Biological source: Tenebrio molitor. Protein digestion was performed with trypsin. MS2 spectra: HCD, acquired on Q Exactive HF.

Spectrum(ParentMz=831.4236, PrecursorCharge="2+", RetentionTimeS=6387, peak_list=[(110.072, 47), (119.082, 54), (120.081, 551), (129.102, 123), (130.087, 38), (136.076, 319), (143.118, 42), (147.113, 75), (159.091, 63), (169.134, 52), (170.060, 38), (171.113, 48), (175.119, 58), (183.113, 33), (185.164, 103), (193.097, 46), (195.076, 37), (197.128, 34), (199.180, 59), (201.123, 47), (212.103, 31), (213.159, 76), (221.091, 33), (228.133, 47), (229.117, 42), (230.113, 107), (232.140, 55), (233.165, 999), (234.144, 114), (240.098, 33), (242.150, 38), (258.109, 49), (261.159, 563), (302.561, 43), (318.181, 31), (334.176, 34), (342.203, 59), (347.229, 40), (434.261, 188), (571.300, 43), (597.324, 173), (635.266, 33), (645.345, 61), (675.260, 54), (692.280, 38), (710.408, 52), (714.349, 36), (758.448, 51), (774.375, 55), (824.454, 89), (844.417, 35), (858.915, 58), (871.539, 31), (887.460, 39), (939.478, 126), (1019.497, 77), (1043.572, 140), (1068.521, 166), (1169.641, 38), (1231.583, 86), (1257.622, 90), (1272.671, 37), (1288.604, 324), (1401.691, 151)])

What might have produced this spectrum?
{"FIIGYEDNLYSLSK": "99%"}

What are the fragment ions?
120.081  F immonium
129.102  y1-H2O+
130.087  y1-NH3+
136.076  Y immonium
143.118  int(IG-CO)
147.113  y1+
171.113  int(IG)
183.113  int(SL-H2O)
193.097  int(GY-CO)
201.123  int(SL)
221.091  int(GY)
228.133  int(NL)
233.165  a2+
234.144  y2+
261.159  b2+
334.176  int(IGY)
347.229  y3+
434.261  y4+
597.324  y5+
710.408  y6+
824.454  y7+
939.478  y8+
1068.521  y9+
1231.583  y10+
1288.604  y11+
1401.691  y12+